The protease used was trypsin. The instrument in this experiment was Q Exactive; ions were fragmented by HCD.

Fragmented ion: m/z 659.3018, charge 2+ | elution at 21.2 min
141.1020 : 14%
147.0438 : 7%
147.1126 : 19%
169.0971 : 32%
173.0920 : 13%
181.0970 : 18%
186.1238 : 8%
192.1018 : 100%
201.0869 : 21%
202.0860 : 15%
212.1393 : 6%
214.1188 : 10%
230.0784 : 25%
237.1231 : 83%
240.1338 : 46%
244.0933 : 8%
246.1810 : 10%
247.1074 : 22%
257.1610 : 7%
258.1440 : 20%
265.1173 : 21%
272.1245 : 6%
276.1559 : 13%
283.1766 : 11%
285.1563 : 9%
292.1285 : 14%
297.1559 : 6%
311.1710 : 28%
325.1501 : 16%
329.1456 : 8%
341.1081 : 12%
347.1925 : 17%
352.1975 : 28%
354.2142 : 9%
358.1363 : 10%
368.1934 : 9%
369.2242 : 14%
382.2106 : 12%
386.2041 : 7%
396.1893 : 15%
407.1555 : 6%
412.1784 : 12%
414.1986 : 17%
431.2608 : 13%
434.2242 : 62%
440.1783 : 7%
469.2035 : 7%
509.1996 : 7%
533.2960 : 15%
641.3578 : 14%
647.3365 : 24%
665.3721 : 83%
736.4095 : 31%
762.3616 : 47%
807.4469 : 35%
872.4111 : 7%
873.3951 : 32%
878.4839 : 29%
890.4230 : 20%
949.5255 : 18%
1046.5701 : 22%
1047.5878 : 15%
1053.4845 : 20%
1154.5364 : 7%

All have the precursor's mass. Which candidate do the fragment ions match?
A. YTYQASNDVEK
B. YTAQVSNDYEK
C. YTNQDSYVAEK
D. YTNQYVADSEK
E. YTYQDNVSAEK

Candidate E.

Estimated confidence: near certain
Identified fragments: 147.1126: y1, 237.1231: a2, 247.1074: b2-H2O, 258.1440: y2-H2O, 265.1173: b2, 276.1559: y2, 329.1456: int DNV, 347.1925: y3, 358.1363: int QDN, 407.1555: int YQD, 434.2242: y4, 533.2960: y5, 647.3365: y6, 762.3616: y7, 872.4111: y8-H2O, 873.3951: y8-NH3, 890.4230: y8, 1053.4845: y9, 1154.5364: y10